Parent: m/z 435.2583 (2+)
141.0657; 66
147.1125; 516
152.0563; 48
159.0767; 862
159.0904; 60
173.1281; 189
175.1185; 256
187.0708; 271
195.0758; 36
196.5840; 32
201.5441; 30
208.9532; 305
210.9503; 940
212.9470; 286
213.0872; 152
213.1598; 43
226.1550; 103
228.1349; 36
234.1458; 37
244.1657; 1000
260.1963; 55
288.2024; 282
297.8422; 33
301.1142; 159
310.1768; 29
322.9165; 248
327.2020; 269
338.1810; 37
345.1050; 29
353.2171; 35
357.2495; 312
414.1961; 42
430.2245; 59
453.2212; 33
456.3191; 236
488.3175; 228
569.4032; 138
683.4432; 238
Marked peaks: [(147.1125, "y1"), (159.0767, "a2"), (187.0708, "b2"), (213.1598, "int(LV)"), (226.1550, "y2-18"), (228.1349, "int(NL)"), (244.1657, "y2"), (301.1142, "b3"), (327.2020, "int(NLV)"), (357.2495, "y3"), (414.1961, "b4"), (456.3191, "y4"), (569.4032, "y5"), (683.4432, "y6")]
Top hit: DANLVLPK - 99%
Modifications: none | Mass error: +0.3 ppm | Share of listed intensity explained: 55% | Bond coverage: 6 of 7 | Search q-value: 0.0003 | Source protein: Mediator of RNA polymerase II transcription subunit 12 (dpy-22, Q20497) | Location: 1651-1658 | Organism: Caenorhabditis elegans

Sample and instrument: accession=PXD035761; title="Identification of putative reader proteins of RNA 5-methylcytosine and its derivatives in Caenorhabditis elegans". Sample origin: Caenorhabditis elegans. Whole-worm lysate pulldown with biotinylated modified RNA baits; TCEP reduction, iodoacetamide alkylation, Lys-C/trypsin digestion, C18 desalting; nano RP-LC (50 cm EASY-Spray C18, 4 h gradient) on Q Exactive, DDA top-15 HCD; MaxQuant, iBAQ. The sample: material: whole worm lysate, RNA bait pulldown; time: gravid adult; medium: NGM plates with E. coli HB101. Proteins were subjected to digestion with trypsin. Spectra were acquired on Q Exactive. The software merged each recognised isotope cluster into one peak at charge 1.